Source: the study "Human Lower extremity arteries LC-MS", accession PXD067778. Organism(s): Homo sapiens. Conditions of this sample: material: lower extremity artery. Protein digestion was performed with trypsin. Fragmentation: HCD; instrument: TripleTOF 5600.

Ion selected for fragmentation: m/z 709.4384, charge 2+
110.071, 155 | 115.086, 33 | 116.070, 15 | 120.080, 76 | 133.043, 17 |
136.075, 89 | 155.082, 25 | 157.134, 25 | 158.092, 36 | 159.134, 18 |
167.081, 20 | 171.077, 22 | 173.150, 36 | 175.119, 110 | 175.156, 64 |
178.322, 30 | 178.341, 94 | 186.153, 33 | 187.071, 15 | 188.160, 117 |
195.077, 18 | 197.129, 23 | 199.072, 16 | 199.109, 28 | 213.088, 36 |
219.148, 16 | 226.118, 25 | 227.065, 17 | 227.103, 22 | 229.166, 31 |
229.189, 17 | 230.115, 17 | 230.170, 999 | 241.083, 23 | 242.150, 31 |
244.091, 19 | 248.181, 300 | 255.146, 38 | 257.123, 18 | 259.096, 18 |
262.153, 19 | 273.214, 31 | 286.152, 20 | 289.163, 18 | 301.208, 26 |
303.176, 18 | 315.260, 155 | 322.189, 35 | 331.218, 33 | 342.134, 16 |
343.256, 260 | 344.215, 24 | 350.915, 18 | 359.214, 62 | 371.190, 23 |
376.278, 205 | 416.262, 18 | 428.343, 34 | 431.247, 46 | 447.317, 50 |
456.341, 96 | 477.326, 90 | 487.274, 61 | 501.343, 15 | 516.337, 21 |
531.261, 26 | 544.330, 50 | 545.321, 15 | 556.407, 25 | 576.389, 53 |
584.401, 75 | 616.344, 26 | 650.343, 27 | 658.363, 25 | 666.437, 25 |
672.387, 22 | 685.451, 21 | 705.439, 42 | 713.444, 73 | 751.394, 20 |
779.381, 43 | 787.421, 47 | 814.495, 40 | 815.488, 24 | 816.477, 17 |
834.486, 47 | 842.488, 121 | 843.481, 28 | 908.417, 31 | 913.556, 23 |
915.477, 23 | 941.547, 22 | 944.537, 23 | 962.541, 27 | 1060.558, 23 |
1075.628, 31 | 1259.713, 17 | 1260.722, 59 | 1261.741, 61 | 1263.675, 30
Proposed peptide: [+229.1629]-LLQEEVTK[+229.1629]
Confidence: firm
Molecular formula: C58[13C]8H114N12[15N]2O19; Mass error: +2.0 ppm; Matched intensity: 45%; Bonds covered: 7 of 7; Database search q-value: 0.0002; Protein match: Periostin (POSTN, Q15063); Observed mass: 1416.862 Da
Annotation: {"230.170": "cleaved tag", "315.260": "a1", "343.256": "b1", "344.215": "y4-H2O++", "376.278": "y1", "428.343": "a2", "456.341": "b2", "477.326": "y2", "556.407": "a3", "584.401": "b3", "685.451": "a4", "705.439": "y4", "713.444": "b4", "814.495": "a5", "816.477": "y5-H2O", "834.486": "y5", "842.488": "b5", "944.537": "y6-H2O", "962.541": "y6", "1075.628": "y7"}
Probably co-isolated: [+229.1629]-NSLQDQLDEEM[+15.9949]EAK[+229.1629]/3 at m/z 708.69, with b2 431.247, y2 447.317, b3 544.330, b4 672.387, b5 787.421, b6 915.477